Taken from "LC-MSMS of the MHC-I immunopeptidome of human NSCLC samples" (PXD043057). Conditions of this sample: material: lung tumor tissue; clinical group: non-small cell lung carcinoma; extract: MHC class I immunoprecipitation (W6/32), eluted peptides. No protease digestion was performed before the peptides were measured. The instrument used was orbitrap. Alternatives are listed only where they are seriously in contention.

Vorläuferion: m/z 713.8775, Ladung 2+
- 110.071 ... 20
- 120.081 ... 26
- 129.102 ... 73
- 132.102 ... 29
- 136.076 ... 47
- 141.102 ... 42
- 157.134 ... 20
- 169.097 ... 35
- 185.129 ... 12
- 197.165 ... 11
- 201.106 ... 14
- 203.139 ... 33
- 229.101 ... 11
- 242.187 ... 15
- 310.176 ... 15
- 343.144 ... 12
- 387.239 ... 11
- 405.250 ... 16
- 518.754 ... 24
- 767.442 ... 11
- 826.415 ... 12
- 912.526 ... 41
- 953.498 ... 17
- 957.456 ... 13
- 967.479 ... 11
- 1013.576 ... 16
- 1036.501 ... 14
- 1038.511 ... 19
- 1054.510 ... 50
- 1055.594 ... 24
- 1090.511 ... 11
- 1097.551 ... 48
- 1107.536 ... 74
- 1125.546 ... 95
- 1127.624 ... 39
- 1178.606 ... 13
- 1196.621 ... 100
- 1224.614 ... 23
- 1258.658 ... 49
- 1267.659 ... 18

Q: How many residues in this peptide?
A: It contains 15 residues.

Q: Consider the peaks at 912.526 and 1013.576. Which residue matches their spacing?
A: With a residue mass of 101.048, threonine (T) matches the gap of 101.050.

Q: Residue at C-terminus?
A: Leucine or isoleucine, L/I.

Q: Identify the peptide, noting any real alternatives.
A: APMNTPRGGVGSVAL
Confidence: 99%

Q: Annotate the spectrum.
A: 132.10 y1; 141.10 a2; 169.10 b2; 185.13 y2-H2O; 201.11 PM-CO internal; 203.14 y2; 229.10 PM internal; 343.14 PMN internal; 912.53 y10; 1013.58 y11; 1038.51 b11; 1097.55 a12; 1107.54 b12-H2O; 1125.55 b12; 1127.62 y12; 1196.62 a13; 1224.61 b13; 1258.66 y13

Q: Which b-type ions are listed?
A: b2, b11, b12 and b13.

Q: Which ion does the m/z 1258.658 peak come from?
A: m/z 1258.658 is y13: the last 13 residues (MNTPRGGVGSVAL), charge 1+.